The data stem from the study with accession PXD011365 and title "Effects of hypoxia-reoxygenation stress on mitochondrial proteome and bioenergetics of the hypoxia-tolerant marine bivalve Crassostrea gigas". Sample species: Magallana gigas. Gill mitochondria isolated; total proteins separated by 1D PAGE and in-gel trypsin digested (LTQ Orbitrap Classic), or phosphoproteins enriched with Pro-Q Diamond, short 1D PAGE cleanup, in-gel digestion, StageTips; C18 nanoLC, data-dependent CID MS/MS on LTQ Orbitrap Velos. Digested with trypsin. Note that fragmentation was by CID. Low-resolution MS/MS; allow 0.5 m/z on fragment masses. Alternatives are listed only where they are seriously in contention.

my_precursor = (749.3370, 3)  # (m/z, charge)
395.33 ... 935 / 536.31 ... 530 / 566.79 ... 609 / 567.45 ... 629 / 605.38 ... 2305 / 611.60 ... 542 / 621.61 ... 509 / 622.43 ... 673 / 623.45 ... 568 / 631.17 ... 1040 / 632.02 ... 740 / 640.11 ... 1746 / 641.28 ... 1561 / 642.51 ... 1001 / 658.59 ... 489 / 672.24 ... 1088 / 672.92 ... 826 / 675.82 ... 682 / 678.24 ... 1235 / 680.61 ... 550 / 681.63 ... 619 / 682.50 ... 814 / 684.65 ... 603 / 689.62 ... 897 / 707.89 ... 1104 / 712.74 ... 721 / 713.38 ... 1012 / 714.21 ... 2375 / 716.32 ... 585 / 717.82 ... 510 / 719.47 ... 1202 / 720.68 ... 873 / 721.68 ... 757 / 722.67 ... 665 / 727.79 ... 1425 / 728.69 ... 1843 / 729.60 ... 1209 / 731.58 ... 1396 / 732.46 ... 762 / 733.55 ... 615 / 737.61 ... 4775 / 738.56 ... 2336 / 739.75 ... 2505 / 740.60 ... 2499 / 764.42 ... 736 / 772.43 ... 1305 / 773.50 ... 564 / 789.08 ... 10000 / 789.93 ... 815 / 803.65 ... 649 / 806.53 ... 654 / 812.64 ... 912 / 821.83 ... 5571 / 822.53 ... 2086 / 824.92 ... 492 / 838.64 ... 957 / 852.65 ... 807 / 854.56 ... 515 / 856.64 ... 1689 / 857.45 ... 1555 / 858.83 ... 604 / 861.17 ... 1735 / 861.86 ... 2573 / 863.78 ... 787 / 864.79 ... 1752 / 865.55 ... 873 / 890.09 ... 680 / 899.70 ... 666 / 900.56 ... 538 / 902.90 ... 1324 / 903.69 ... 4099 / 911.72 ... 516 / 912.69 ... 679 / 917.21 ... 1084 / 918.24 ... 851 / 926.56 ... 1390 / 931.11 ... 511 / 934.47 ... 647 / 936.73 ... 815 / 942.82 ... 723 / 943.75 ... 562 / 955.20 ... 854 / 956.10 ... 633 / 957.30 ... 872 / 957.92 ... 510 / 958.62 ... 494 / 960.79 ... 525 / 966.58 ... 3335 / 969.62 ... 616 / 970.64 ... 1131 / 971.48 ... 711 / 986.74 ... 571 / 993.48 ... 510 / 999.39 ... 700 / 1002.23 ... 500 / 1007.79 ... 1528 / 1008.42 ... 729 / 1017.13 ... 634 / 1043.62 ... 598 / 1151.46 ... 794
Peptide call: TNVPQTMMTFEC[+57.0215]SNPIYGR
ID confidence: 0.99
Theoretical neutral mass: 2244.9966 Da
Error: -3.3 ppm
Intensity explained: 23%
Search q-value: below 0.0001
Neutral mass: 2244.989 Da
Order taken from the database: T1-M7, T9-F10, E11-C12, P15-I16, Y17-R19
Marked peaks: 395.33 -> y3, 605.38 -> y5, 672.24 -> y11^2+, 719.47 -> y6, 737.61 -> y12^2+, 772.43 -> b7, 773.50 -> b7 isotope, 806.53 -> y7, 821.83 -> b14^2+, 903.69 -> b8, 926.56 -> b16^2+, 966.58 -> y8 or y16^2+, 1151.46 -> b10